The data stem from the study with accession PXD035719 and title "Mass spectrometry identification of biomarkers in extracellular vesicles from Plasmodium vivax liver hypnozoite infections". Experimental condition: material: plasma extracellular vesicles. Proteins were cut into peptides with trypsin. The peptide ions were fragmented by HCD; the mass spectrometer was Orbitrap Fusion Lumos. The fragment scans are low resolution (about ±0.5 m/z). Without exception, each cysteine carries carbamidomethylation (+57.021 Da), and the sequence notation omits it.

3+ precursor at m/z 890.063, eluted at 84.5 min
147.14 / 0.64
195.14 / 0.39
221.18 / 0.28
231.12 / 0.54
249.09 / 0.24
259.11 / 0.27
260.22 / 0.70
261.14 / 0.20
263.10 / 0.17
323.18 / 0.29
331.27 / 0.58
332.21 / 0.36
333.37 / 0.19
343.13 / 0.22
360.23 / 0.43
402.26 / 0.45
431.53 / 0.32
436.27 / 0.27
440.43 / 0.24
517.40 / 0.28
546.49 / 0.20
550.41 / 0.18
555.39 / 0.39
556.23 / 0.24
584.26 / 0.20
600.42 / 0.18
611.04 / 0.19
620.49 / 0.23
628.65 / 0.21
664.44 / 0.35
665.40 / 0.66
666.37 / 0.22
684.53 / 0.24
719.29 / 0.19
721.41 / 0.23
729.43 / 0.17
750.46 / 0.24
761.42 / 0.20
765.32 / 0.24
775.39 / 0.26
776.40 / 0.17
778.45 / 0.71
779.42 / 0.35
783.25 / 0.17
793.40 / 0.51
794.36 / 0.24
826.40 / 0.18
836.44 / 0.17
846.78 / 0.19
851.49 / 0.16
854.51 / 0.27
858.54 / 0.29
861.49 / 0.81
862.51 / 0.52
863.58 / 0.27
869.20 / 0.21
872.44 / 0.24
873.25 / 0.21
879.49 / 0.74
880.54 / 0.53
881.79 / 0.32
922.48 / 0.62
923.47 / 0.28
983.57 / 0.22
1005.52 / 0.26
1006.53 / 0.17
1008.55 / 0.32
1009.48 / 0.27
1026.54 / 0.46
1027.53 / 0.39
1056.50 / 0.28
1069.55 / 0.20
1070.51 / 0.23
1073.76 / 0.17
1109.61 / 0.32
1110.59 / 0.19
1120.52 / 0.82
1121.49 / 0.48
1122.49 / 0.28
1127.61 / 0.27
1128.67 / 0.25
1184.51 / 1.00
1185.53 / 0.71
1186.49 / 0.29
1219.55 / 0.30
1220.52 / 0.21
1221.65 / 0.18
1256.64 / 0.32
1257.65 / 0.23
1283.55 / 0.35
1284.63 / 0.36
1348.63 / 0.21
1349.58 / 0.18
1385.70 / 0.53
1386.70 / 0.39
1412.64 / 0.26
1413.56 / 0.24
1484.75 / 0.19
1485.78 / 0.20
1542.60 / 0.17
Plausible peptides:
- GHGALNDLTFTEEVDM(+15.99)EEM(+15.99)DAALK, probability 99%
Elemental formula: C111H174N28O44S2
Cleavages seen: 21 of 23
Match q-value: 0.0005
Measured neutral mass: 2667.167 Da
Order not shown by the fragments: G1-H2, G3-A4
Labelled peaks:
y1 147.14
b2 195.14
y2 260.22
b4 323.18
y3 331.27
y4 402.26
b5 436.27
b9 2+ 440.43
y5 517.40
b6 550.41
y6 664.44
b7 665.40
b7 13C 666.37
b13-H2O 2+ 684.53
a8 750.46
b8-NH3 761.42
y7-H2O 775.39
b8 778.45
b8 13C 779.42
y7 793.40
y7 13C 794.36
a9 851.49
b9-H2O 861.49
b9-H2O 13C 862.51
b9 879.49
b9 13C 880.54
y8 922.48
y8 13C 923.47
b10-H2O 1008.55
b10 1026.54
y9 1069.55
b11-H2O 1109.61
b11 1127.61
y10 1184.51
y10 13C 1185.53
b12 1256.64
b12 13C 1257.65
y11 1283.55
b13 1385.70
b13 13C 1386.70
y12 1412.64
y12 13C 1413.56
b14 1484.75
b14 13C 1485.78